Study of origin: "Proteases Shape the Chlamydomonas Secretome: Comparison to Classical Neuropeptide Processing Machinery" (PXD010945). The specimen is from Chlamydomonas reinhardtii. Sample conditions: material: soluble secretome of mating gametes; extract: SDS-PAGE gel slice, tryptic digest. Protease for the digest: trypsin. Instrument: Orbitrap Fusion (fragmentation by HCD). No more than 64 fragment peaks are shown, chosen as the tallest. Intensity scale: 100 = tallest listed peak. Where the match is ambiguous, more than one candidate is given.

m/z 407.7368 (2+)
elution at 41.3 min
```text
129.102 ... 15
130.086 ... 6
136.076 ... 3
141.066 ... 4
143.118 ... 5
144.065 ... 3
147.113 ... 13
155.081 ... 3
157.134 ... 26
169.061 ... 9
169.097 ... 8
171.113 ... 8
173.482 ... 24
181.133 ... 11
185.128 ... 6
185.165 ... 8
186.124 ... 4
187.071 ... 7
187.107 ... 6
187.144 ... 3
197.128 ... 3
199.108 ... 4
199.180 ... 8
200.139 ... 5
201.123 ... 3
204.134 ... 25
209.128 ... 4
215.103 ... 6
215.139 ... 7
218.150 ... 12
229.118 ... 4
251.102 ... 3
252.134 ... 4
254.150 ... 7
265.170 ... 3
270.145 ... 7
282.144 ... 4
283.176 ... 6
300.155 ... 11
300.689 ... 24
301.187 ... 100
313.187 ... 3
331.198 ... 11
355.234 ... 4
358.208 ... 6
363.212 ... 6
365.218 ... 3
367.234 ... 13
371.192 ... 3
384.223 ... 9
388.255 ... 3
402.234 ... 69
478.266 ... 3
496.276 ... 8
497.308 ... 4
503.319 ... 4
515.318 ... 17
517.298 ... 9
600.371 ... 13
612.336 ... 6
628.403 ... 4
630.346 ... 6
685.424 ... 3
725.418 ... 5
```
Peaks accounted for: 147.113 y1, 204.134 y2, 301.187 y3, 402.234 y4, 515.318 y5, 628.403 y6, 685.424 y7, 187.071 b2, 300.155 b3, 129.102 y1-H2O, 130.086 y1-NH3, 186.124 y2-H2O, 187.107 y2-NH3, 283.176 y3-H2O, 384.223 y4-H2O, 497.308 y5-H2O, 169.061 b2-H2O, 282.144 b3-H2O, 496.276 b5-H2O, 143.118 GL-CO internal, 155.081 PG internal, 171.113 GL internal, 187.144 IT-CO internal, 197.128 IT-H2O internal, 199.108 TP internal, 215.139 IT internal
Possible peptides:
- EGLITPGK - 99%
PTMs: none | Theoretical neutral mass: 813.4596 Da | Bond coverage: 7 of 7 | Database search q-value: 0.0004